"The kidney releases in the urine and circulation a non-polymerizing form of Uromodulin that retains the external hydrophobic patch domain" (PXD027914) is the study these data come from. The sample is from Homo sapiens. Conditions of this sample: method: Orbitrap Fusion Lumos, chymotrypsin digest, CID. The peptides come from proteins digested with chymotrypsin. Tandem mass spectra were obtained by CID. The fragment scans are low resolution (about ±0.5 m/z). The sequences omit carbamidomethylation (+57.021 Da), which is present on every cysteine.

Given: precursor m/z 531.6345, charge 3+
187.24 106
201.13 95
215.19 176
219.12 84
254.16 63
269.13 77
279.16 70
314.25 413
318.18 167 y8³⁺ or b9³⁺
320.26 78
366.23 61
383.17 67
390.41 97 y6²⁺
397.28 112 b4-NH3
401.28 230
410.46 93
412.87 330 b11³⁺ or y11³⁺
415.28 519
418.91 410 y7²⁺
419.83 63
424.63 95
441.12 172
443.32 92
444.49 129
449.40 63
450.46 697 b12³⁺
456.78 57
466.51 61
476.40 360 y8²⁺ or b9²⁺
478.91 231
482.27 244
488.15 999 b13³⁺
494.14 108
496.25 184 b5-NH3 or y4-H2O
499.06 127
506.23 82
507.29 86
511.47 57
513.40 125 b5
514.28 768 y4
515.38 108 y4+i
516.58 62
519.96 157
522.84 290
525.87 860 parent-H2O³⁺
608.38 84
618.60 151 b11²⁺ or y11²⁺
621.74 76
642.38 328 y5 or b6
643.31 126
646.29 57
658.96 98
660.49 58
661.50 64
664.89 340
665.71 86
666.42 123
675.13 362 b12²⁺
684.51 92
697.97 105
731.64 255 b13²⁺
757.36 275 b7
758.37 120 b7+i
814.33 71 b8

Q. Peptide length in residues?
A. The peptide is 14 residues long.

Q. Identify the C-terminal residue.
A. L/I, that is, leucine or isoleucine.

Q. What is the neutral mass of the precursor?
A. With 1.00728 as the proton mass, (m/z − 1.00728) × 3 = 1591.882 Da.

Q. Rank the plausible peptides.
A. RLSGVEDGHQRIIL
Confidence in the match: almost certain, 99%